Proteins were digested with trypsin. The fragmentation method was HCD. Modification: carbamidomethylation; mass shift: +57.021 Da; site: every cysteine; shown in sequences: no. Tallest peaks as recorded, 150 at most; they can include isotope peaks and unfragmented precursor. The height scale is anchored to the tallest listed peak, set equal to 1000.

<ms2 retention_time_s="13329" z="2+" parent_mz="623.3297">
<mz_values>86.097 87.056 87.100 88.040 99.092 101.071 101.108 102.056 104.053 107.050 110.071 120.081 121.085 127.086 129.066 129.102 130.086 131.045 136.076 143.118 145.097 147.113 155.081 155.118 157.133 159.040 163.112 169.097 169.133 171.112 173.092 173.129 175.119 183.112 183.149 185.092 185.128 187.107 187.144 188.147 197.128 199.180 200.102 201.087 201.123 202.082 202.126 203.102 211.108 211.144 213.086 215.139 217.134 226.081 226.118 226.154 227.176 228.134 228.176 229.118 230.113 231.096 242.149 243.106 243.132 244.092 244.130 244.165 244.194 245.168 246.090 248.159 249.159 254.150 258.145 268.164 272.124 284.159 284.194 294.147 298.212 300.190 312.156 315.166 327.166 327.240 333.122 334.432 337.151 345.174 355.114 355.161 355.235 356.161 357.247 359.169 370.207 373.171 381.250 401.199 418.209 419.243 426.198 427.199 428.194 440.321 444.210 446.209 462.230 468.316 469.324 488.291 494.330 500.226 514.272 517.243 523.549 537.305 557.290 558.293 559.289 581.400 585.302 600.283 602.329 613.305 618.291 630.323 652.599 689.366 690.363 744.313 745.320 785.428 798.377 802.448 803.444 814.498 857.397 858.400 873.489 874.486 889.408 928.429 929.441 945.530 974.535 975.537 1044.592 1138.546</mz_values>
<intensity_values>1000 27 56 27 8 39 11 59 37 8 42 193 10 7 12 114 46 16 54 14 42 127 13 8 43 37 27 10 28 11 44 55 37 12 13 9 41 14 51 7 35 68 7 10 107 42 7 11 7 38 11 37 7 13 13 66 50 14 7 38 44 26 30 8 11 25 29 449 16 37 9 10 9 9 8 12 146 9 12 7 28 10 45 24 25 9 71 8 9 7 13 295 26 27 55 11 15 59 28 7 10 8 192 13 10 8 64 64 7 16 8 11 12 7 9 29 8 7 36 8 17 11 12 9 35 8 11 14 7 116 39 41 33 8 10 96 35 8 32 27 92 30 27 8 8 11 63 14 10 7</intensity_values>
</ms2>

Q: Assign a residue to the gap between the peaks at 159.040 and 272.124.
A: A gap of 113.084 fits leucine or isoleucine (L/I), residue mass 113.084.

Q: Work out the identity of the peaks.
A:
  147.113 y1
  244.165 y2
  357.247 y3
  488.291 y4
  602.329 y5
  689.366 y6
  802.448 y7
  873.489 y8
  974.535 y9
  159.040 b1
  272.124 b2
  373.171 b3
  444.210 b4
  557.290 b5
  889.408 b8
  129.102 y1-18
  130.086 y1-17
  226.154 y2-18
  585.302 y5-17
  785.428 y7-17
  355.161 b3-18
  426.198 b4-18
  131.045 a1
  244.130 a2
  345.174 a3
  145.097 int(TA-28)
  155.081 int(TA-18)
  157.133 int(AL-28)
  173.092 int(TA)
  173.129 int(LS-28)
  183.112 int(LS-18)
  183.149 int(LP-28)
  185.128 int(AL)
  187.144 int(LT-28)
  197.128 int(LT-18)
  201.123 int(LS)
  202.082 int(SN)
  211.144 int(LP)
  215.139 int(LT)
  246.090 int(NM)
  315.166 int(LSN)
  333.122 int(SNM)
  446.209 int(LSNM)
  86.097 immonium L/I
  87.056 immonium N
  88.040 immonium D
  101.108 immonium K
  104.053 immonium M
  87.100 immonium L/I isotope
  188.147 int(LT-28) isotope
  202.126 int(LS) isotope
  245.168 y2 isotope
  356.161 b3-18 isotope
  427.199 b4-18 isotope
  558.293 b5 isotope
  874.486 y8 isotope
  975.537 y9 isotope

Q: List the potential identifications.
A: (carb)-DLTALSNMLPK
Assignment confidence: almost certain, 99%
Lower-ranked matches: -

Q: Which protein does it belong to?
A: Aminopeptidase N (ANPEP, P15144), residues 242 to 252.